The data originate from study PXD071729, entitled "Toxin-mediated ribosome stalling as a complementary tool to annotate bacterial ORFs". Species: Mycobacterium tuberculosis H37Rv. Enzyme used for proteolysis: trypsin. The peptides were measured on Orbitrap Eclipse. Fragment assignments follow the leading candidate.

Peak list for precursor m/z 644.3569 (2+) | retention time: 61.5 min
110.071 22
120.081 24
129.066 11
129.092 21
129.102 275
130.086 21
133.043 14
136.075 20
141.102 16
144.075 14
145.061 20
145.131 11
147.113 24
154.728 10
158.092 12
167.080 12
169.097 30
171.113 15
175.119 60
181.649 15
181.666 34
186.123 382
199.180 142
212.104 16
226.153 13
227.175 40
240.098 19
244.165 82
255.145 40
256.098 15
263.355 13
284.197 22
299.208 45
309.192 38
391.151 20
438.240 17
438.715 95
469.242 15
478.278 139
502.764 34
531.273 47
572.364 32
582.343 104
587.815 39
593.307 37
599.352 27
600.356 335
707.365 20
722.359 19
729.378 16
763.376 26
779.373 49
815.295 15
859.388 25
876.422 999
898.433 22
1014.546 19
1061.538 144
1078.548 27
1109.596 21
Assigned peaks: 175.12: y1, 478.28: y4, 593.31: y5, 779.37: y7, 876.42: y8, 438.72: y8^2+, 502.76: y9^2+, 1061.54: y10, 531.27: y10^2+, 587.82: y11^2+, 227.18: b2, 284.20: b3, 158.09: y1-17, 859.39: y8-17, 199.18: a2, 171.11: int. LG, 186.12: int. GK, 226.15: int. KP, 299.21: int. LGK, 120.08: imm. F
Rank 1: LLGKPGEDGVFR, 99%
Precursor mass error: +0.7 ppm
Matched intensity: 61%
Protein's organism: Mycobacterium tuberculosis
Observed mass: 1286.699 Da
Order not fixed by the main ion series: G6-E7, G9-F11